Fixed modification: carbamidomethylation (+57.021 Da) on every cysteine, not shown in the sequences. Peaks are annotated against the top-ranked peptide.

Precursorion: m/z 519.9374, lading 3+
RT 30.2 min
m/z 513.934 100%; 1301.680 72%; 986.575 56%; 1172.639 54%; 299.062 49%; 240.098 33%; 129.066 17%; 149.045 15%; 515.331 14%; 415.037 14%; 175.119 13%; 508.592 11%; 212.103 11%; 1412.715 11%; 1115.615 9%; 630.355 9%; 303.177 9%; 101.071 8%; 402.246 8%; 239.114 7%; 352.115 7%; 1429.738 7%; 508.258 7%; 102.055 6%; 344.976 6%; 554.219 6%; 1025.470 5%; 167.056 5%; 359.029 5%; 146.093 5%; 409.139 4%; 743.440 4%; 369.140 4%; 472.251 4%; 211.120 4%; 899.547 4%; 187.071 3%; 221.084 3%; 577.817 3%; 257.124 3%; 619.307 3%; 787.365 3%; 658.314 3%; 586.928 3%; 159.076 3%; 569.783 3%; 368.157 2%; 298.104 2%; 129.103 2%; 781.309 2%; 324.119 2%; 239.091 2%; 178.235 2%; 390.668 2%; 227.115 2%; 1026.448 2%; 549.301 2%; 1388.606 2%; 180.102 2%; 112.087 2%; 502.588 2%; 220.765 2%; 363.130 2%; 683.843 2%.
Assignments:
- y1, 175.119
- y2, 303.177
- y3, 402.246
- y4, 515.331
- y5, 630.355
- y6, 743.440
- y7, 899.547
- y8, 986.575
- y9, 1115.615
- y10, 1172.639
- y11, 1301.680
- y12, 1429.738
- b2, 257.124
- y9-H2O(2+), 549.301
- y10-H2O(2+), 577.817
- y12-NH3, 1412.715
- b2-H2O, 239.114
- b2-NH3, 240.098
- b3-H2O, 368.157
- b3-NH3, 369.140
- b5-H2O, 554.219
- b9-H2O, 1025.470
- b9-NH3, 1026.448
- b10-H2O(2+), 569.783
- b11-H2O(2+), 619.307
- a1, 101.071
- p-H2O(3+), 513.934
- internal EG-CO, 159.076
- internal EG, 187.071
- internal SRLN(deam), 472.251
- imm E, 102.055
- imm R-NH3, 112.087
Suggested sequence: QQEGESRLN(deam)LVQR
Posterior probability: 0.99
Modifications: deamidation on N9
Theoretical neutral mass: 1556.7907 Da
Precursor mass error: -0.2 ppm
Intensity explained: 70%
Cleavages seen: 12 of 12
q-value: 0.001
Neutral mass: 1556.790 Da

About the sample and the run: The peptides come from proteins digested with trypsin. MS/MS fragmentation: HCD.